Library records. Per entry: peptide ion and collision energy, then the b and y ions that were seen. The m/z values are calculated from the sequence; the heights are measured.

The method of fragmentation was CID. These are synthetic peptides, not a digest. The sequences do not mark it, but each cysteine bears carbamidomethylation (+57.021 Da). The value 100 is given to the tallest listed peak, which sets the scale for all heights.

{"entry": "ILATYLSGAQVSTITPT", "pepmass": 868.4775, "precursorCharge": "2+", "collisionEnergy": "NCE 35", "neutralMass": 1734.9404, "mz": [298.213, 318.166, 399.260, 431.250, 532.298, 562.324, 619.330, 675.408, 718.398, 762.440, 819.461, 846.457, 890.498, 917.494, 974.515, 1018.557, 1061.547, 1117.625, 1174.631, 1204.657, 1305.705, 1337.695, 1418.789, 1438.742, 1509.780, 1519.837, 1616.889], "abundance": [1, 43, 2, 1, 6, 6, 15, 15, 10, 10, 6, 33, 17, 5, 8, 13, 27, 32, 13, 10, 4, 5, 100, 5, 1, 89, 1], "label": ["b3", "y3", "b4", "y4", "y5", "b5", "y6", "b6", "y7", "b7", "b8", "y8", "b9", "y9", "y10", "b10", "y11", "b11", "y12", "b12", "b13", "y13", "b14", "y14", "y15", "b15", "b16"]}

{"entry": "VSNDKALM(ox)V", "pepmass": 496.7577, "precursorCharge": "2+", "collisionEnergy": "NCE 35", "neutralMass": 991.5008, "mz": [187.108, 265.122, 289.173, 301.151, 308.158, 364.701, 378.206, 403.707, 416.178, 438.218, 447.223, 449.243, 544.273, 577.338, 615.310, 692.365, 728.394, 806.408, 875.429, 893.440], "abundance": [9, 19, 1, 1, 1, 1, 5, 4, 8, 100, 8, 4, 6, 5, 6, 6, 31, 29, 12, 10], "label": ["b2", "y2", "y5 2+", "b3", "b6 2+", "b7 2+", "y3", "y7 2+", "b4", "b8 2+", "y8 2+", "y4", "b5", "y5", "b6", "y6", "b7", "y7", "b8", "y8"]}

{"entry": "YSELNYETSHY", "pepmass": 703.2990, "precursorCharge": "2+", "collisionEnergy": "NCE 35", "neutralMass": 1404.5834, "mz": [251.103, 318.635, 319.140, 380.145, 400.167, 406.172, 457.188, 493.229, 507.220, 513.730, 578.251, 607.272, 612.762, 621.767, 636.262, 770.336, 799.326, 899.378, 913.369, 1000.426, 1026.453, 1087.458, 1155.495, 1224.517, 1242.527], "abundance": [11, 1, 10, 18, 1, 12, 1, 19, 45, 1, 7, 16, 21, 7, 64, 11, 66, 10, 100, 3, 47, 2, 37, 3, 12], "label": ["b2", "y5 2+", "y2", "b3", "y6 2+", "y3", "y7 2+", "b4", "y4", "y8 2+", "y9 2+", "b5", "b10 2+", "y10 2+", "y5", "b6", "y6", "b7", "y7", "b8", "y8", "b9", "y9", "b10", "y10"]}

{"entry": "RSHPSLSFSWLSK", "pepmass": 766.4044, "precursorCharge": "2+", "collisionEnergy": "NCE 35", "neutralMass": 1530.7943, "mz": [234.145, 244.140, 347.229, 381.199, 383.204, 384.208, 456.738, 478.252, 484.266, 500.254, 533.308, 565.284, 576.308, 593.294, 620.340, 644.838, 649.836, 678.368, 688.354, 693.352, 854.441, 912.469, 967.525, 999.501, 1054.557, 1151.609, 1185.580, 1288.668, 1298.664, 1375.700, 1385.696], "abundance": [21, 5, 29, 47, 9, 2, 6, 5, 2, 27, 23, 9, 12, 33, 44, 12, 32, 42, 11, 65, 34, 47, 8, 44, 4, 53, 63, 7, 100, 5, 19], "label": ["y2", "b2", "y3", "b3", "b7 2+", "y6 2+", "b8 2+", "b4", "y8 2+", "b9 2+", "y4", "b5", "y10 2+", "b10 2+", "y5", "y11 2+", "b11 2+", "b6", "y12 2+", "b12 2+", "y7", "b8", "y8", "b9", "y9", "y10", "b10", "y11", "b11", "y12", "b12"]}

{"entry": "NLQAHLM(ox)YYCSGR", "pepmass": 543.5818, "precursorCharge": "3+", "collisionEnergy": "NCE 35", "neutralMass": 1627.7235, "mz": [175.119, 228.134, 232.140, 240.105, 282.648, 319.172, 321.637, 339.190, 356.193, 403.169, 412.708, 427.230, 476.686, 479.203, 494.239, 533.228, 564.289, 575.771, 601.758, 637.276, 642.266, 655.786, 677.373, 701.306, 727.813, 757.848, 805.330, 824.408, 952.365, 987.472, 1065.449, 1150.535, 1202.508], "abundance": [1, 9, 1, 1, 1, 3, 1, 1, 4, 3, 4, 1, 1, 11, 5, 4, 1, 5, 3, 35, 5, 2, 1, 100, 1, 4, 4, 2, 1, 1, 1, 1, 1], "label": ["y1", "b2", "y2", "y4 2+", "b5 2+", "y3", "y5 2+", "b6 2+", "b3", "y6 2+", "b7 2+", "b4", "y7 2+", "y4", "b8 2+", "y8 2+", "b5", "b9 2+", "y9 2+", "y10 2+", "y5", "b10 2+", "b6", "y11 2+", "b12 2+", "y12 2+", "y6", "b7", "y7", "b8", "y8", "b9", "y9"]}

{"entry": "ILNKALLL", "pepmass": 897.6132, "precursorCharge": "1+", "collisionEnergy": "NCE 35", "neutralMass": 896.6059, "mz": [341.218, 358.270, 429.307, 469.313, 540.350, 557.402, 653.434, 671.445, 766.519, 784.529], "abundance": [2, 1, 1, 6, 17, 2, 42, 4, 100, 2], "label": ["b3", "y3", "y4", "b4", "b5", "y5", "b6", "y6", "b7", "y7"]}